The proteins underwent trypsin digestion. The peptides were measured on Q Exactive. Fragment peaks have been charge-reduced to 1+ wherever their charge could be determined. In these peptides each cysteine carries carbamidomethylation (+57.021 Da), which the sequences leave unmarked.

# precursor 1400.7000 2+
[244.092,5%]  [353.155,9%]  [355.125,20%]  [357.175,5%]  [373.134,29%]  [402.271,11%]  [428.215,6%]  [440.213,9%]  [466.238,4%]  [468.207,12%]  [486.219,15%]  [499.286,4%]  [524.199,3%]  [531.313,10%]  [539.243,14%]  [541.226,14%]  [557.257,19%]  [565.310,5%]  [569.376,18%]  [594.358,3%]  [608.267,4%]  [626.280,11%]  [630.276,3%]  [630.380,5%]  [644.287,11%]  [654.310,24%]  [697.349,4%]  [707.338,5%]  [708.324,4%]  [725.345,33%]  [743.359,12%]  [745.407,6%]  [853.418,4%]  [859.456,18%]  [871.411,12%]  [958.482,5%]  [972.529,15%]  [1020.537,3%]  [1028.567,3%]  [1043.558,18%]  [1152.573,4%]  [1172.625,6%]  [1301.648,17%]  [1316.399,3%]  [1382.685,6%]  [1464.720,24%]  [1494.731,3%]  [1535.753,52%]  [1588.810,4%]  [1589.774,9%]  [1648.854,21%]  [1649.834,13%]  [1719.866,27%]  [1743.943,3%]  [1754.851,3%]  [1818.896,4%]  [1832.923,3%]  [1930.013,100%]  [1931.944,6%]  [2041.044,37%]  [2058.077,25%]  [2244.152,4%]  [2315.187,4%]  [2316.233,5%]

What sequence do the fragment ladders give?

The neutral mass of the precursor (m/z 1400.7000, 2+) is 2799.385 Da.

y ions in order from the C-terminus, measured from water plus a proton (19.018):
y ion 402.271: +383.253 = a gap that this step does not resolve
y ion 531.313: +129.042 = E
y ion 630.380: +99.067 = V
y ion 745.407: +115.027 = D
y ion 859.456: +114.049 = N
y ion 972.529: +113.073 = L/I
y ion 1043.558: +71.029 = A
y ion 1301.648: +258.090 = a gap consistent with E + E
y ion 1464.720: +163.072 = Y
y ion 1535.753: +71.033 = A
y ion 1648.854: +113.101 = L/I
y ion 1930.013: +281.159 = a gap that this step does not resolve
y ion 2058.077: +128.064 = Q
The last y ion falls 742.32 short of MH+, which corresponds to a gap that this step does not resolve

b series | from N-terminus | start H+ (1.007):
b ion 373.134: +372.127 = a gap that this step does not resolve
b ion 486.219: +113.085 = L/I
b ion 557.257: +71.038 = A
b ion 644.287: +87.030 = S
b ion 743.359: +99.072 = V
b ion 871.411: +128.052 = Q
b ion 1152.573: +281.162 = a gap that this step does not resolve

Putting the steps together: [372.127]LASVQ[281.162]LAY[258.090]ALNDVE[383.253]. This is not a full sequence. L stands for leucine or isoleucine, which have the same mass.

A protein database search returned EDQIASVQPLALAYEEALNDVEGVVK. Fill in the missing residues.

EDQ weighs 372.128, for the gap of 372.127.
PLA weighs 281.174, for the gap of 281.162.
EE weighs 258.085, for the gap of 258.090.
GVVK weighs 383.253, for the gap of 383.253.
Calculated mass 2799.418 Da; observed 2799.385 Da.

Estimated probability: 90%
Interpreted peaks:
402.271: y4
531.313: y5 +E
630.380: y6 +V
745.407: y7 +D
859.456: y8 +N
972.529: y9 +L
1043.558: y10 +A
1172.625: y11 +E
1301.648: y12 +E
1464.720: y13 +Y
1535.753: y14 +A
1648.854: y15 +L
1719.866: y16 +A
1930.013: y18 +PL
2058.077: y19 +Q
2244.152: y21 +SV
2315.187: y22 +A
373.134: b3 +EDQ
486.219: b4 +I
557.257: b5 +A
644.287: b6 +S
743.359: b7 +V
871.411: b8 +Q
1152.573: b11 +PLA
2041.044: y19-NH3
1020.537: y19-H2O++
355.125: b3-H2O
468.207: b4-H2O
539.243: b5-H2O
626.280: b6-H2O
725.345: b7-H2O
853.418: b8-H2O
244.092: int DQ
357.175: int DQI
428.215: int DQIA